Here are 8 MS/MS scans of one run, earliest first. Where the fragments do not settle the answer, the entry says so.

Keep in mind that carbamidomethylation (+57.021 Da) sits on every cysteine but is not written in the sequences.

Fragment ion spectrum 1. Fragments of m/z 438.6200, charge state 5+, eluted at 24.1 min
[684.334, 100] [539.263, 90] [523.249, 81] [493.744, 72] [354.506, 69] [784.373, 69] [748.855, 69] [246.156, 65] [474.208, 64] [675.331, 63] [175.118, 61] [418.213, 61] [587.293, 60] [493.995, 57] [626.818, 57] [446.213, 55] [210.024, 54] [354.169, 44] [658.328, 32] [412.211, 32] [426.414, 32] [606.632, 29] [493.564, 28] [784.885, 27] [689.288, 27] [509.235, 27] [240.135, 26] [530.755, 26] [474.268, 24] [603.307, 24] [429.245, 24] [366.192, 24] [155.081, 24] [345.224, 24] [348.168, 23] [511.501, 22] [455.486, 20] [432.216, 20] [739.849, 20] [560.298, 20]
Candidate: [Carbamyl]-EAKHIAEDSDRKYEEVAR - 99%
Chemical formula: C91H145N29O34; Calculated mass: 2188.0509 Da; Explained intensity: 44%; Backbone bonds with an ion: 10 of 17; Protein match: Tropomyosin beta chain (TPM2, P07951)
Identified fragments:
- y1, 175.118
- y2, 246.156
- y3, 345.224
- y10^3, 418.213
- y4, 474.268
- y13^3, 523.249
- y5, 603.307
- y15^3, 606.632
- y10^2, 626.818
- y11-H2O^2, 675.331
- y11^2, 684.334
- y12-H2O^2, 739.849
- y12^2, 748.855
- y13^2, 784.373
- b13-H2O^2, 784.885

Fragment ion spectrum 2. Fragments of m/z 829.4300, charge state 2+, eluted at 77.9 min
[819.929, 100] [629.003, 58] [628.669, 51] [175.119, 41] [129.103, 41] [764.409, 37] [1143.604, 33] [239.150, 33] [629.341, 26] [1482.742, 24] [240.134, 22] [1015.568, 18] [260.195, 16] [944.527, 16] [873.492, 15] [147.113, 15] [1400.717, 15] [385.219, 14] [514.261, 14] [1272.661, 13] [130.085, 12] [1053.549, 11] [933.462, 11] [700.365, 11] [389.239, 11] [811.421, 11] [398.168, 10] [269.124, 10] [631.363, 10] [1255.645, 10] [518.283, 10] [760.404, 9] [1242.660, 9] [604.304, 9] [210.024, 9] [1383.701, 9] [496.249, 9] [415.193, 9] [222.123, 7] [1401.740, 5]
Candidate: QKQQEAALELEELK selected as M+1 - 75%; alternatively QKQQ[Deamidated]EAALELEELK - 10%; alternatively another sequence or form - 15%
Identified fragments for the leading candidate:
- y1-H2O, 129.103
- y1-NH3, 130.085
- y1, 147.113
- b2-H2O, 239.150
- b2-NH3, 240.134
- y2, 260.195
- b3, 385.219
- y3, 389.239
- b4-NH3, 496.249
- internal KQQE, 514.261
- y4, 518.283
- y5, 631.363
- y6, 760.404
- precursor-H2O^2, 819.929
- y7, 873.492
- y8, 944.527
- y9, 1015.568
- y11-NH3, 1255.645
- y11, 1272.661
- y12-NH3, 1383.701
- y12, 1400.717

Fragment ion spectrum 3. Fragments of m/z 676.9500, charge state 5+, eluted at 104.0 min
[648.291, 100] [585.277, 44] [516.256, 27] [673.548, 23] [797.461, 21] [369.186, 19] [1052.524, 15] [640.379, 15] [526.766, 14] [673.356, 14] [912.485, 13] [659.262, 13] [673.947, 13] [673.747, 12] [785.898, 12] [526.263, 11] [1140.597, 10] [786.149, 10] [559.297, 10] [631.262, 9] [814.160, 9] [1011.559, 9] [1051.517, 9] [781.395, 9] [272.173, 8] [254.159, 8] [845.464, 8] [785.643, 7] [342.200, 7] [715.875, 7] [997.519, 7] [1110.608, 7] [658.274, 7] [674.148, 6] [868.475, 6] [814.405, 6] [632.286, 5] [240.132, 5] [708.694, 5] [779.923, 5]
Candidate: KLKGTEDEVEKYSESVKEAQEKLEQAEKK - 60%; alternatively another sequence or form - 40%
Identified fragments:
- b6-NH3, 640.379
- precursor-H2O^5, 673.356
- precursor-NH3^5, 673.548
- precursor-NH3^5 isotope, 673.747
- precursor-NH3^5 2nd isotope, 673.947
- precursor-NH3^5 3rd isotope, 674.148
- y18^3, 708.694
- y12^2, 715.875
- y13^2, 779.923
- y7, 845.464

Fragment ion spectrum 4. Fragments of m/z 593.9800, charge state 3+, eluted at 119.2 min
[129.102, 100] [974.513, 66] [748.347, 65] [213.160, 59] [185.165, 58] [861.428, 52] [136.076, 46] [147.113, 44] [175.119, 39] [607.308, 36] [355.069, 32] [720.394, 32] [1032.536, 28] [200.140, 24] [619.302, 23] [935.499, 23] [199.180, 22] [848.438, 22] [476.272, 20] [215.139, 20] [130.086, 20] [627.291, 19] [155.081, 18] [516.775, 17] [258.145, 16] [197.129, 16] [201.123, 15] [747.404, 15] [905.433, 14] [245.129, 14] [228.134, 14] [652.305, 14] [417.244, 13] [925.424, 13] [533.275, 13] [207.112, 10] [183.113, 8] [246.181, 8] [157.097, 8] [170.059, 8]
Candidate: FKEQLTPSQIMSLEK selected as M+1 - 90%
Chemical formula: C79H131N19O25S; Calculated mass: 1777.9284 Da; Explained intensity: 36%; Backbone bonds with an ion: 8 of 14; Protein match: Transcription factor A, mitochondrial (TFAM, Q00059)
Identified fragments:
- y1-H2O, 129.102
- y1-NH3, 130.086
- y1, 147.113
- y2-H2O, 258.145
- y4, 476.272
- y9^2, 516.775
- b4, 533.275
- y5, 607.308
- y6, 720.394
- b6, 747.404
- y7, 848.438
- y8, 935.499
- y9, 1032.536

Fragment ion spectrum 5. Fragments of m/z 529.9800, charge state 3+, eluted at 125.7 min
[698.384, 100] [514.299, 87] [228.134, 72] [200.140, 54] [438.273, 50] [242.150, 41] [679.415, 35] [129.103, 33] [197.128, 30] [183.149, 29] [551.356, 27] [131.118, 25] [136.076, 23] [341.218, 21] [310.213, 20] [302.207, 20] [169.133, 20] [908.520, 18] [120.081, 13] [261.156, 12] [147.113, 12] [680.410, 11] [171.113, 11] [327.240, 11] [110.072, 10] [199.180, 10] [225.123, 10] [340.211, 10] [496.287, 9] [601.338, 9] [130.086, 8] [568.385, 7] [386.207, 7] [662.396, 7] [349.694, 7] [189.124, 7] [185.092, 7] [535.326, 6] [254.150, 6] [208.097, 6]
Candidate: LQPVLQPLPSPGVGGK selected as M+1 - 90%
Chemical formula: C73H123N19O20; Calculated mass: 1585.9192 Da; Explained intensity: 61%; Backbone bonds with an ion: 8 of 15; Protein match: Collagen alpha-3(VI) chain (COL6A3, P12111)
Identified fragments:
- y1-H2O, 129.103
- y1-NH3, 130.086
- y1, 147.113
- internal PV-CO, 169.133
- internal PS, 185.092
- internal PV, 197.128
- b2-NH3, 225.123
- b2, 242.150
- internal PGV, 254.150
- y3, 261.156
- internal PVL, 310.213
- internal VLQ, 341.218
- y8^2, 349.694
- b4, 438.273
- y6, 514.299
- internal PVLQP, 535.326
- b5, 551.356
- b6, 679.415
- y8, 698.384
- y10, 908.520

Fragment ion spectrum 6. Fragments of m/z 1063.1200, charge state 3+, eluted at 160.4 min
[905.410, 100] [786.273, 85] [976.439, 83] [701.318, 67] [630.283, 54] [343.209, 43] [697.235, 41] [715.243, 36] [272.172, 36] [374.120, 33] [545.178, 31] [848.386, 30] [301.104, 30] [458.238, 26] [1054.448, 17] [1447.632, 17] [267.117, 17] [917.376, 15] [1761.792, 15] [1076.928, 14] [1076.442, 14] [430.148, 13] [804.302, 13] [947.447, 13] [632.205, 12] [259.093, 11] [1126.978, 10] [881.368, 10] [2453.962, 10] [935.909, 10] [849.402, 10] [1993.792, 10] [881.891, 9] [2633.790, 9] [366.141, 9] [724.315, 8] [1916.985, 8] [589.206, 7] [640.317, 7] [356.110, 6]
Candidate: M[Oxidation]CDEDETTALVCDNGSGLVKAGFAGDDAPR - 50%; alternatively M[Oxidation]CDDEETTALVCDNGSGLVKAGFAGDDAPR - 40%
Identified fragments for the leading candidate:
- y2, 272.172
- y3, 343.209
- internal EDE-H2O, 356.110
- internal EDE, 374.120
- y4, 458.238
- y6, 630.283
- y7, 701.318
- y8, 848.386
- y9, 905.410
- y10, 976.439

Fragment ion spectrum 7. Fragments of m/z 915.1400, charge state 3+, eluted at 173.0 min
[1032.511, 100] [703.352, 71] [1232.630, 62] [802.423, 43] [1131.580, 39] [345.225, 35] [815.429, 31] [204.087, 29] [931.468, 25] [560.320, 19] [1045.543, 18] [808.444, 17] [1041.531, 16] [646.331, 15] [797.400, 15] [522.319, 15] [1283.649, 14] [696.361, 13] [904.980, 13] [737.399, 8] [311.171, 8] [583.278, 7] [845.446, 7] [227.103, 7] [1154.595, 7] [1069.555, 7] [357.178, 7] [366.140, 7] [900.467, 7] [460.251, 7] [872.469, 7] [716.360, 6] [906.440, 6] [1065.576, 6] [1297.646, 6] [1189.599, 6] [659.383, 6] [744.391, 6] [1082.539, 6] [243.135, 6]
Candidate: VKASTEQAPELENLTVTEVGWDGLR selected as M+1 - 90%
Chemical formula: C119H192N32O42; Calculated mass: 2741.3872 Da; Explained intensity: 68%; Backbone bonds with an ion: 13 of 24; Protein match: Tenascin (TNC, P24821)
Identified fragments:
- internal PE, 227.103
- internal EL, 243.135
- y3, 345.225
- internal LEN, 357.178
- y4, 460.251
- y5, 646.331
- internal PELENL, 696.361
- y6, 703.352
- b7, 744.391
- y7, 802.423
- b8, 815.429
- y8, 931.468
- y9, 1032.511
- b10, 1041.531
- y10, 1131.580
- y11, 1232.630
- b12, 1283.649

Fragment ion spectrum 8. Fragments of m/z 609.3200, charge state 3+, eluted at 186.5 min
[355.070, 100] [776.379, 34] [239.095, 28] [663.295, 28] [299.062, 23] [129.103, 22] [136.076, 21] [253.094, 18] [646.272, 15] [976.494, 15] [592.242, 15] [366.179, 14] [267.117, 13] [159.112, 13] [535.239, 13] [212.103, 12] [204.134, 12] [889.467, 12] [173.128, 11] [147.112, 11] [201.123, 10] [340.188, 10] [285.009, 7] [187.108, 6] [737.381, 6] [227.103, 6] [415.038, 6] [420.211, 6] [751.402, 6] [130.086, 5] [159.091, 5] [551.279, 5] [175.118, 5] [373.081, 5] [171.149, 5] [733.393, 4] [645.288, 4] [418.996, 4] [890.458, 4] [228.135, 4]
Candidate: VSPNPELLSLLQN[Deamidated]SEGK - 98%
Chemical formula: C79H132N20O29; Calculated mass: 1824.9469 Da; Explained intensity: 40%; Backbone bonds with an ion: 10 of 16; Protein match: Synaptopodin-2 (SYNPO2, Q9UMS6)
Identified fragments:
- y1-H2O, 129.103
- y1-NH3, 130.086
- y1, 147.112
- a2, 159.112
- b2, 187.108
- y2, 204.134
- internal PEL, 340.188
- y4, 420.211
- y5, 535.239
- internal PNPEL, 551.279
- y6-H2O, 645.288
- y6-NH3, 646.272
- y6, 663.295
- b7, 737.381
- y7, 776.379
- y8, 889.467
- y9, 976.494

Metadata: Sample source (organism): Homo sapiens. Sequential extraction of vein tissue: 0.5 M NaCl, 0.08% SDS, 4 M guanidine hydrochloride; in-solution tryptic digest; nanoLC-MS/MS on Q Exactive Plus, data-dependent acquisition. Experimental condition: material: saphenous vein tissue; clinical group: normal saphenous vein; extract: 4 M guanidine hydrochloride extract. The protease used was trypsin. Ion dissociation was performed by HCD.